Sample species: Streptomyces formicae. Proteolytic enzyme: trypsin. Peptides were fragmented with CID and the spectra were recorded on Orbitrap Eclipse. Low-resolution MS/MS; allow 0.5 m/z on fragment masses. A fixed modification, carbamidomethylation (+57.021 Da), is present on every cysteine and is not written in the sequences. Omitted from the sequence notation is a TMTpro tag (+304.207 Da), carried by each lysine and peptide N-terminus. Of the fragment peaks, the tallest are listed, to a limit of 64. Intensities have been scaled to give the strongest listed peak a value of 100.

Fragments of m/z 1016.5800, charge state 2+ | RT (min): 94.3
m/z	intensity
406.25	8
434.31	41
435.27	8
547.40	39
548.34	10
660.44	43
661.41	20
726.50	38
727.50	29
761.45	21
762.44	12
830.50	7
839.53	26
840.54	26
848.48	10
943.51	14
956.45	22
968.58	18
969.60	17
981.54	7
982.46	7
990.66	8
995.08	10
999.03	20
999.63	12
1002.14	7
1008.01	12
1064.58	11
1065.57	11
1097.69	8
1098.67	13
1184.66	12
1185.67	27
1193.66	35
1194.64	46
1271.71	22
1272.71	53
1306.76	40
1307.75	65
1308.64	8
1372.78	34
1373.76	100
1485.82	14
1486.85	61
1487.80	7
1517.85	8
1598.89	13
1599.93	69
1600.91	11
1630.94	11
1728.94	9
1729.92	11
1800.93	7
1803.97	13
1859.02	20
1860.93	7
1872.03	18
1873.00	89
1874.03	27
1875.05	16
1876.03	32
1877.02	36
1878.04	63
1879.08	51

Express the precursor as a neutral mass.
2031.145 Da, i.e. (m/z − 1.00728) × 2.

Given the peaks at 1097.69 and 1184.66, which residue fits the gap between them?
Difference 86.97, in line with serine (S) (residue mass 87.03).

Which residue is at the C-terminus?
Arginine, R.

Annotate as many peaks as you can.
[(406.25, "a1"), (434.31, "b1"), (435.27, "b1 iso1"), (547.40, "b2"), (548.34, "b2 iso1"), (660.44, "b3"), (661.41, "b3 iso1"), (726.50, "y6"), (761.45, "b4"), (762.44, "b4 iso1"), (830.50, "b5-H2O"), (839.53, "y7"), (848.48, "b5"), (968.58, "y8"), (1064.58, "b7"), (1097.69, "y9"), (1184.66, "y10"), (1193.66, "b8"), (1271.71, "y11"), (1306.76, "b9"), (1372.78, "y12"), (1485.82, "y13"), (1598.89, "y14"), (1728.94, "b13"), (1729.92, "b13 iso1")]

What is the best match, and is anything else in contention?
ELLTSSEELPLLVER (very high, 99%)

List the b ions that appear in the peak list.
b1, b2, b3, b4, b5, b7, b8, b9 and b13.

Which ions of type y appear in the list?
y6, y7, y8, y9, y10, y11, y12, y13 and y14.

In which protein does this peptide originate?
Alpha-1,4-glucan:maltose-1-phosphate maltosyltransferase (glgE, A0A291QGE6), residues 181 to 195.